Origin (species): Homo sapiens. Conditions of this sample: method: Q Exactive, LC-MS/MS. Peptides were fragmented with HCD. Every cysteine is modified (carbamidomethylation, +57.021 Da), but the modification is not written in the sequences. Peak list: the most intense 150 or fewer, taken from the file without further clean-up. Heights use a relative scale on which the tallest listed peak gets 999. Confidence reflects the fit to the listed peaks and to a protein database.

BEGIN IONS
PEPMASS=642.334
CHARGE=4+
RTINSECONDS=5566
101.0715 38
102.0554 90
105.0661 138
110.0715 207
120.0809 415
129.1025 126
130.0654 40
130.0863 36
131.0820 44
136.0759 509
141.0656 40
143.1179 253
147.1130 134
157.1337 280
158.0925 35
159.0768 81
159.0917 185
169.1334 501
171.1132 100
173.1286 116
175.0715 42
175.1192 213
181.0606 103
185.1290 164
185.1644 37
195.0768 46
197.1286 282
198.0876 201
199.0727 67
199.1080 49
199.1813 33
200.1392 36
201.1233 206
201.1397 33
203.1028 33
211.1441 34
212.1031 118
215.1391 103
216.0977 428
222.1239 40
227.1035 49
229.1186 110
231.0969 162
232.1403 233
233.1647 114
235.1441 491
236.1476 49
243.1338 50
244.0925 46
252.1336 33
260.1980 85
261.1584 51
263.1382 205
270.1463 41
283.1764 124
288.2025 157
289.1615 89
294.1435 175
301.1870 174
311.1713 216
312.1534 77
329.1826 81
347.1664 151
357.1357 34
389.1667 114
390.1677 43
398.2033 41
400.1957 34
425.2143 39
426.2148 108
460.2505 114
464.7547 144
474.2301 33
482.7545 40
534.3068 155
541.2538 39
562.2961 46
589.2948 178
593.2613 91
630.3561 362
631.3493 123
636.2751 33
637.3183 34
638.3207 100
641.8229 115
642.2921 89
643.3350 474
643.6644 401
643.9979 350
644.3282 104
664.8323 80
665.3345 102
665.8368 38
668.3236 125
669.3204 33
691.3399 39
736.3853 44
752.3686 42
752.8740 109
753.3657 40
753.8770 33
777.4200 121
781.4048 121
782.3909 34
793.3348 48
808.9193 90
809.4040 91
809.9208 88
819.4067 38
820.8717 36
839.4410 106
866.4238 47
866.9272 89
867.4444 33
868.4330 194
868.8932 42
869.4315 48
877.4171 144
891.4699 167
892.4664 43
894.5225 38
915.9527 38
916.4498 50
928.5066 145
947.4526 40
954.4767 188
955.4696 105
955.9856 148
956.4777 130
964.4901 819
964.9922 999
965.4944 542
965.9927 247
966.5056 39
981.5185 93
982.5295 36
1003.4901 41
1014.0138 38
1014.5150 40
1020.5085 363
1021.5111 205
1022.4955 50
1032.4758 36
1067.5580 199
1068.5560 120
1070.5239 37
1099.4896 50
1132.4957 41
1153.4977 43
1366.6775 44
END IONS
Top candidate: GTGINPVPVDLHEQQLSLNQHNR
Assignment confidence: 0.99
Modifications: none
Theoretical neutral mass: 2565.3048 Da
Explained intensity: 33%
Backbone bonds with an ion: 18 of 22
From protein: NAD kinase 2, mitochondrial (NADK2, Q4G0N4)
Species: Homo sapiens
Observed mass: 2565.307 Da
Order not fixed by the main ion series: G1-T2, N5-P6, N19-Q20
Annotated peaks: 964.9922 -> y16(2+) M+1, 964.4901 -> y16(2+), 965.4944 -> y16(2+) M+2, 216.0977 -> b3, 965.9927 -> y16(2+) M+3, 311.1713 -> b4-18, 175.1192 -> y1, 110.0715 -> imm. H, 198.0876 -> b3-18, 868.4330 -> y7, 301.1870 -> a4, 955.9856 -> y16-17(2+), 668.3236 -> y5, 781.4048 -> y6, 426.2148 -> y3, 665.3345 -> b13(2+), 981.5185 -> y8, 102.0554 -> imm. E, 808.9193 -> y13(2+), 289.1615 -> y2, 866.9272 -> y14(2+) M+1, 159.0768 -> b2, 329.1826 -> b4, 312.1534 -> int PVD, 916.4498 -> y15(2+) M+1, 869.4315 -> y7 M+1, 866.4238 -> y14(2+), 562.2961 -> int PVDLH, 1366.6775 -> y11, 131.0820 -> a2, 736.3853 -> b8, 752.3686 -> y12(2+), 482.7545 -> y8-17(2+), 1014.5150 -> y17(2+) M+1, 141.0656 -> b2-18, 691.3399 -> int PVDLHE, 425.2143 -> b5-18, 1014.0138 -> y17(2+), 665.8368 -> b13(2+) M+1, 915.9527 -> y15(2+), 101.0715 -> imm. Q, 982.5295 -> y8 M+1, 158.0925 -> y1-17